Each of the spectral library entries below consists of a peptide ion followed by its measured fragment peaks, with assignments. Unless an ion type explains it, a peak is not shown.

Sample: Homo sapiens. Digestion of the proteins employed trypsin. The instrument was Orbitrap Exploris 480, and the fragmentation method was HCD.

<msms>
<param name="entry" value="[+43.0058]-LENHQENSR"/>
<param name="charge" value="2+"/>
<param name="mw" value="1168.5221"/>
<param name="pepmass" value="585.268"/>
<mz>129.102 157.097 175.119 224.114 245.123 252.107 262.150 266.125 286.141 359.167 376.194 385.680 434.188 442.701 489.204 489.705 498.712 505.236 507.222 509.245 537.243 576.755 616.268 633.294 770.355 867.377 884.397 1013.435</mz>
<abundance>54 37 19 9 5 11 12 9 5 7 28 71 23 54 6 19 29 60 27 6 13 42 16 100 57 11 50 19</abundance>
<annotation>"a1" "b1" "y1" "int. NH-CO" "y2-NH3" "int. NH" "y2" "int. HQ" "b2" "y3-NH3" "y3" "y6 2+" "y7-NH3 2+" "y7 2+" "b8-H2O 2+" "b8-NH3 2+" "y8-NH3 2+" "y4" "y8 2+" "a4" "b4" "precursor-NH3 2+" "y5-NH3" "y5" "y6" "y7-NH3" "y7" "y8"</annotation>
</msms>
Match probability: 0.90